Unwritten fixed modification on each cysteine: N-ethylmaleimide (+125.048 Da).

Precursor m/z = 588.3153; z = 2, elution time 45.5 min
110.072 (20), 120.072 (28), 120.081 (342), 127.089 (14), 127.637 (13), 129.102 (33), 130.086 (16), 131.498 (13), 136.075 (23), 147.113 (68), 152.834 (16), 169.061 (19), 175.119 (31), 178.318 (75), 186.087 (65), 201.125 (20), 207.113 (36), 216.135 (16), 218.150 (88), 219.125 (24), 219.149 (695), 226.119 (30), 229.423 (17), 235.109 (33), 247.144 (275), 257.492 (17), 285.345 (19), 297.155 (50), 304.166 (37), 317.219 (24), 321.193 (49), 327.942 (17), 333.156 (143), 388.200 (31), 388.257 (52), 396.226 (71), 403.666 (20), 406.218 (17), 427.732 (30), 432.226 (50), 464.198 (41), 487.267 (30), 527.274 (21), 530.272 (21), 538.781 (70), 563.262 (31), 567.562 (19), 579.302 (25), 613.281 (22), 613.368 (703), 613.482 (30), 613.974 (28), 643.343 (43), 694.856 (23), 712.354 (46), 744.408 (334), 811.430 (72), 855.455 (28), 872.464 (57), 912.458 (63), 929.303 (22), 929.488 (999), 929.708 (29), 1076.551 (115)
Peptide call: VFGQMPQAVAK (prob. 99%)
Elemental formula: C53H86N14O14S
Precursor mass error: -0.7 ppm
Explained intensity: 82%
Precursor neutral mass: 1174.616 Da
Order taken from the database: P6-Q7
Assigned peaks:
929.49: y9
613.37: y6
219.15: a2
120.08: immonium F
744.41: y7
247.14: b2
333.16: int(FGQ)
1076.55: y10
218.15: y2
396.23: int(PQAV)
538.78: y10++
147.11: y1
186.09: int(GQ)
912.46: y9-NH3
872.46: y8
388.26: y4
297.16: int(PQA)
432.23: b4
464.20: int(FGQM)
304.17: b3
129.10: y1-H2O
563.26: b5
226.12: int(PQ)
317.22: y3
530.27: y10-NH3++
201.13: y2-NH3
130.09: y1-NH3

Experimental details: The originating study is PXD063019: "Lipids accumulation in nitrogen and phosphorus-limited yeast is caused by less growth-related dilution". The study covers Yarrowia lipolytica and Rhodotorula toruloides. Recorded for this sample: strain: IFO0880; material: cells; method: label-free data-dependent acquisition, Orbitrap Fusion Lumos. The proteins had been digested by trypsin. Method used for fragmentation: HCD.